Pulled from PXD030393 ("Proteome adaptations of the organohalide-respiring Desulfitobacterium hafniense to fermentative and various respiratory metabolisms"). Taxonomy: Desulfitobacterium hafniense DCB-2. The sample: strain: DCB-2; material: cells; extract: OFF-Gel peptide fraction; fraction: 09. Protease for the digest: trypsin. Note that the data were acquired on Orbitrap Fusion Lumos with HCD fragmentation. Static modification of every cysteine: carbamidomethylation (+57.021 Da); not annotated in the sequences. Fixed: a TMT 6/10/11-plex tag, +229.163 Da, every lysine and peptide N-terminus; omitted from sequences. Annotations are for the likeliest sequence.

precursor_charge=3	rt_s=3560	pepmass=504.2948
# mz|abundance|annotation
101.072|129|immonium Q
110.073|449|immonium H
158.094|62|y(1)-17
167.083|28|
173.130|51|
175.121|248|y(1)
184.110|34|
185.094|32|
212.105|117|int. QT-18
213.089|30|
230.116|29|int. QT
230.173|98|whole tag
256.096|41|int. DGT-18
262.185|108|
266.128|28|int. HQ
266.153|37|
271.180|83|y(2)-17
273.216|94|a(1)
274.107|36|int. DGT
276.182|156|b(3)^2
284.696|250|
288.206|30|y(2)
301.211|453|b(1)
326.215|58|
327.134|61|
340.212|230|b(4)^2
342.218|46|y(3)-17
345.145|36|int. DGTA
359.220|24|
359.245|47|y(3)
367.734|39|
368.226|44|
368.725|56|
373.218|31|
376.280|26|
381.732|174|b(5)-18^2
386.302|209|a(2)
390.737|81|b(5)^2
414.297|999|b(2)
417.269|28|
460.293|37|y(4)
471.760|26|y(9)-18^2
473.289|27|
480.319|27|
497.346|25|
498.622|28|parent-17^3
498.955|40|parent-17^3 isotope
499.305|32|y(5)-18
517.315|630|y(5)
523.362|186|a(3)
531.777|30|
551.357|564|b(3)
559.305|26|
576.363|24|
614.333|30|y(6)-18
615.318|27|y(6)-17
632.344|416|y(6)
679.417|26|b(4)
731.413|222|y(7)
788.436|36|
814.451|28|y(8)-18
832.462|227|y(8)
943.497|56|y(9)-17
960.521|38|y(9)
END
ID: AIHQTVDGTALR (confidence 99%)
Molecular formula: C62[13C]4H112N19[15N]O20 | Error: +10.5 ppm | Share of listed intensity explained: 85% | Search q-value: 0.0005 | From protein: Polynucleotide adenylyltransferase region (Dhaf_3428, B8FPL4) | Location: 806-817 | Stretches of unproven order: none